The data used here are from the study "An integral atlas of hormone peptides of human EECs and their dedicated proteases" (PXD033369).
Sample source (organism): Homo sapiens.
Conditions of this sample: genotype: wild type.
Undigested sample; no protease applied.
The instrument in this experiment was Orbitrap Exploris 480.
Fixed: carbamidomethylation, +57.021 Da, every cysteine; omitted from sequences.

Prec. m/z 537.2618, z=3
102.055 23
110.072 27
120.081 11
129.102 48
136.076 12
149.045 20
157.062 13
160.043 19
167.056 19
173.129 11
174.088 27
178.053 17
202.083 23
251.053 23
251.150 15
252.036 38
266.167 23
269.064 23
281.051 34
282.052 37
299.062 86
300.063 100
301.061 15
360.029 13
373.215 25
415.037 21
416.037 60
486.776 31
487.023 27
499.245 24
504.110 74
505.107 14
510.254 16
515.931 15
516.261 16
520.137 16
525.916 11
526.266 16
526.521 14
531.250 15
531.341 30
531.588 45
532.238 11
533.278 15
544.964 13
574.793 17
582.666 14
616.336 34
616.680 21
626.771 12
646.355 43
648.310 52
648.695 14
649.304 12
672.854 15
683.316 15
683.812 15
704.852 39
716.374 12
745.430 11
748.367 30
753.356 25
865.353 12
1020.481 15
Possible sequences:
1) NSIM[+15.9949]KCDVDIRKD - 99%
Modified residues: oxidation on M4; Matched intensity: 27%; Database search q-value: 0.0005; Observed mass: 1608.764 Da
Annotation: 174.088 = a2 | 202.083 = b2 | 266.167 = y4 2+ | 373.215 = y6 2+ | 499.245 = y12 3+ | 515.931 = precursor-CH4SO 3+ | 516.261 = precursor-CH4SO 3+ iso1 | 531.588 = precursor-NH3 3+ | 574.793 = y9 2+ | 646.355 = y5 | 648.310 = y10 2+ | 672.854 = y11-CH4SO 2+ | 704.852 = y11 2+ | 716.374 = y12-CH4SO 2+ | 748.367 = y12 2+ | 865.353 = b7 | 1020.481 = y8